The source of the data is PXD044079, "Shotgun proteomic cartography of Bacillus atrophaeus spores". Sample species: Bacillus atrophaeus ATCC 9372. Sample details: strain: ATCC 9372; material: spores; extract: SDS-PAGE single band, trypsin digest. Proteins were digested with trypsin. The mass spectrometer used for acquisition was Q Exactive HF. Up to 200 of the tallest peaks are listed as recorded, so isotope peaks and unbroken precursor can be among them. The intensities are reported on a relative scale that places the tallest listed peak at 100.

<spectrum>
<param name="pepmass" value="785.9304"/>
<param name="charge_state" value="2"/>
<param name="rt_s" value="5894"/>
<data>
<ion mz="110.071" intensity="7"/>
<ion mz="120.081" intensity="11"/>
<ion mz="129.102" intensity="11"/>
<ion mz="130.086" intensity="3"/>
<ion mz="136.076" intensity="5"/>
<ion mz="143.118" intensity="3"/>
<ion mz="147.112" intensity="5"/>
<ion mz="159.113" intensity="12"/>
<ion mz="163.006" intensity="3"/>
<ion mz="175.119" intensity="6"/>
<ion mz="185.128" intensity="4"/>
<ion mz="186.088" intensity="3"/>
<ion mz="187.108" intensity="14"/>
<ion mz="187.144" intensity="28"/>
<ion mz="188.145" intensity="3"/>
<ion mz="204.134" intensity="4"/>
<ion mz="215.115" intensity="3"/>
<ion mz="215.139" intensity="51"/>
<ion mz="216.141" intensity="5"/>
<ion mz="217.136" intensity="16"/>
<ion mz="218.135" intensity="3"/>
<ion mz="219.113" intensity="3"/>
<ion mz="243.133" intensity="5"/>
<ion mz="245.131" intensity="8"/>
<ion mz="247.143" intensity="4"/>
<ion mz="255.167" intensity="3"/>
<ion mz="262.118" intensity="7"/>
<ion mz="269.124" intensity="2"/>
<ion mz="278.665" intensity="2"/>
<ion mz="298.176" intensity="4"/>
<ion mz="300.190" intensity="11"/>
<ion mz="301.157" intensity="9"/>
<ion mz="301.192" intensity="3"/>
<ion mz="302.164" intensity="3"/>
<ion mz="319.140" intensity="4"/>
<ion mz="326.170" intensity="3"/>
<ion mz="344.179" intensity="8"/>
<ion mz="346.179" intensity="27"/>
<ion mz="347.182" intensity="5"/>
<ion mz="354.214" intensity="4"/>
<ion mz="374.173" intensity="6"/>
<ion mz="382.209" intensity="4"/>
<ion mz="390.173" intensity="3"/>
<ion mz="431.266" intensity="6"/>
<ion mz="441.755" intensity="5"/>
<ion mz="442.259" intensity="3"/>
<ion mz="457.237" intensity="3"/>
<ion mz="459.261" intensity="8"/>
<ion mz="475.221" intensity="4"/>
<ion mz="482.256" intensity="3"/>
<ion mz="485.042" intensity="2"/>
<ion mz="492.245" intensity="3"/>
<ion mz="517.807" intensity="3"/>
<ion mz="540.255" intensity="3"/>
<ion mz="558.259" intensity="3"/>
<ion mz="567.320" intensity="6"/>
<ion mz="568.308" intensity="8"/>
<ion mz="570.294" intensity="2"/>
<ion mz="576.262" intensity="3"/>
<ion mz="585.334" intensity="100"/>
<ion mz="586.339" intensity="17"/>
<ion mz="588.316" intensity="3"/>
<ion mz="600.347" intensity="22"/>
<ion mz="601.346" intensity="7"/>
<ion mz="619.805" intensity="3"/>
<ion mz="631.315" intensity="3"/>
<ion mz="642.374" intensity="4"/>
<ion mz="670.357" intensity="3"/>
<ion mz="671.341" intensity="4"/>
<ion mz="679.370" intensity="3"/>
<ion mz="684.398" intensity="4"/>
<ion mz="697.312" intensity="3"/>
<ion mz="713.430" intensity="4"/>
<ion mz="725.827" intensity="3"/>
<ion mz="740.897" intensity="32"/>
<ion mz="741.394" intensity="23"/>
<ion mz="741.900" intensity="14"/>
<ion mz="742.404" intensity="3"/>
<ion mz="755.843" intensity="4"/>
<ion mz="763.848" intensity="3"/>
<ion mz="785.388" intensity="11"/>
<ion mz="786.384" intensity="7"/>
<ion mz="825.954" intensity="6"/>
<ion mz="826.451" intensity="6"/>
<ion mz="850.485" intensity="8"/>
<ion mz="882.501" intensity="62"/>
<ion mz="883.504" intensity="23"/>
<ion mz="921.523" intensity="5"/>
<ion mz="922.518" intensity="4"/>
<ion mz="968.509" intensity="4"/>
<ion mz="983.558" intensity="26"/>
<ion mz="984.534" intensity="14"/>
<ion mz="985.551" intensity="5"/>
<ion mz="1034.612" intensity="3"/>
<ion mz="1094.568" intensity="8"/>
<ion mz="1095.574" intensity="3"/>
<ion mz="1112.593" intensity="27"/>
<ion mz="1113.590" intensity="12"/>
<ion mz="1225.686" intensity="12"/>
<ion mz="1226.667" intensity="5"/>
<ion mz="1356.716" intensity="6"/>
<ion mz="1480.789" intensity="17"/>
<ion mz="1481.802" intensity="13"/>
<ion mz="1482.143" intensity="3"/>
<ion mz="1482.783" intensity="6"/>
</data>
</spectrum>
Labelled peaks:
  147.112 y1
  204.134 y2
  431.266 y4
  585.334 y6
  684.398 y7
  882.501 y9
  441.755 y9++
  983.558 y10
  1112.593 y11
  1225.686 y12
  1356.716 y13
  215.139 b2
  346.179 b3
  459.261 b4
  129.102 y1-H2O
  130.086 y1-NH3
  187.108 y2-NH3
  300.190 y3-NH3
  568.308 y6-NH3
  670.357 y13-NH3++
  570.294 b5-H2O
  671.341 b6-H2O
  968.509 b9-H2O
  187.144 a2
  217.136 LM-CO internal
  243.133 IE internal
  245.131 LM internal
  269.124 PGN internal
  298.176 PTV internal
  326.170 IET-H2O internal
  344.179 IET internal
  374.173 MIE internal
  382.209 PGNL internal
  475.221 MIET internal
  188.145 a2 M+1
  216.141 b2 M+1
  301.192 y3-NH3 M+1
  347.182 b3 M+1
  442.259 y9++ M+1
  586.339 y6 M+1
  883.504 y9 M+1
  1113.590 y11 M+1
Peptide: TLMIETPTVPGNLGK
Confidence: 99%
Also possible: none
PTMs: none
Chemical formula: C69H119N17O22S
Explained intensity: 59%
Cleavages seen: 10 of 14
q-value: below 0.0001
Source protein: NAD-dependent malic enzyme (Conversion of malate into pyruvate) (BATR1942_10060, A0ABN3ZAC8)
Position in protein: 9-23
Taxon: Bacillus atrophaeus
Stretches of unproven order: T1-L2, P7-T8, P10-G11, N12-L13
Further peaks fit a co-eluting peptide: SVLAANFGIPGYELAHIPAKER, 3+, precursor 785.09. Ions: y1 175.119, y5 600.347, y6 713.430, y7 850.485, y8 921.523, y9 1034.612, y13 1480.789